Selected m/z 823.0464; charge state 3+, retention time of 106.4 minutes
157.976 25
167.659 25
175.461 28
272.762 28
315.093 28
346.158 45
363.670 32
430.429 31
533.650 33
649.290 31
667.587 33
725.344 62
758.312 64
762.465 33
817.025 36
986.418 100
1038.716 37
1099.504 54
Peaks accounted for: y6 = 758.312, y8 +DI = 986.418, y9 +I = 1099.504, b7 = 725.344
Putative peptide: ADPQEAINC(+57.02)LNAAIDIYTDM(+15.99)GR - weak, 60%; another sequence or form - weak, 40%

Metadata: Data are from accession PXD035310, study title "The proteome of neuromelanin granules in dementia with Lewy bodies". Sampled organism(s): Homo sapiens. Exploratory study of the proteome of neuromelanin granules and the surrounding substantia nigra tissue, isolated by laser microdissection from post-mortem brains of dementia with Lewy bodies cases and healthy controls. Global label-free data-dependent proteomics was validated by targeted parallel reaction monitoring. Enzyme used for proteolysis: trypsin. Spectra from Orbitrap Fusion Lumos, fragmentation method HCD.